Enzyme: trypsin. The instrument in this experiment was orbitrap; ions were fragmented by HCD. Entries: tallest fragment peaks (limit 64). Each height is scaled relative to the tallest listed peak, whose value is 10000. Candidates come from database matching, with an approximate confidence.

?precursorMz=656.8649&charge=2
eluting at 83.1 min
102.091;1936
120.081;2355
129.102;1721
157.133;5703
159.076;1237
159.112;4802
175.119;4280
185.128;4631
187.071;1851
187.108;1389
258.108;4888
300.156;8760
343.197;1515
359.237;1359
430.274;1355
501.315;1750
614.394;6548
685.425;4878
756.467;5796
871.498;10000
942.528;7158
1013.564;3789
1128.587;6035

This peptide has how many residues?
14 residues in total.

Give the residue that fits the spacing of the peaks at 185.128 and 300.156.
The difference is 115.028, which corresponds to aspartate (D), residue mass 115.027.

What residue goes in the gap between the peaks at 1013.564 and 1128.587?
The match is aspartate (D): gap 115.023, residue mass 115.027.

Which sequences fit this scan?
LADAADAALAAALR (99%)

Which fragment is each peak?
871.498 y9
300.156 b3
942.528 y10
614.394 y6
1128.587 y12
756.467 y8
157.133 a2
258.108 int. ADA
685.425 y7
185.128 b2
175.119 y1
1013.564 y11
187.071 int. AD
501.315 y5
359.237 y3
430.274 y4
159.076 int. AD-CO